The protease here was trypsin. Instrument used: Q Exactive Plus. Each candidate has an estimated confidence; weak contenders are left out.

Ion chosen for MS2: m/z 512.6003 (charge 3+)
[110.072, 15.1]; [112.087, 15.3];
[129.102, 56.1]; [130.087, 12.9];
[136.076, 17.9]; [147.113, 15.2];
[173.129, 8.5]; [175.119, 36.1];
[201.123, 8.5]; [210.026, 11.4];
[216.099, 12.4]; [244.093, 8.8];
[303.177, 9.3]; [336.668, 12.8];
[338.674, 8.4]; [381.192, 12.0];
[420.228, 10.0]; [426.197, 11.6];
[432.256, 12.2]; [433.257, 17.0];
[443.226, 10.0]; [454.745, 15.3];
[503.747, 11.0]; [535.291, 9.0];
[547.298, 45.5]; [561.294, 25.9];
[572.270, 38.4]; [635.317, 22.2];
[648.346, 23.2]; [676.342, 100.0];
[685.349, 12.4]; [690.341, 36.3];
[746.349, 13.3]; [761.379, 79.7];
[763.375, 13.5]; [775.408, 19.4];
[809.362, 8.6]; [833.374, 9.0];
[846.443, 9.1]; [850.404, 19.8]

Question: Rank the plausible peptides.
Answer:
- RLYNEVAEEKER: 99%

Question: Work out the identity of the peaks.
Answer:
112.087  imm R-NH3
136.076  imm Y
175.119  y1
216.099  NE-CO internal
244.093  NE internal
336.668  y5-H2O++
338.674  b5++
381.192  y6++
432.256  y3
433.257  b3
547.298  b4
561.294  y4
648.346  a5
676.342  b5
690.341  y5
761.379  y6
775.408  b6
846.443  b7

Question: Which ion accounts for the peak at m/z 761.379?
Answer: The identity of the m/z 761.379 peak is y6: the last 6 residues (AEEKER), charge 1+.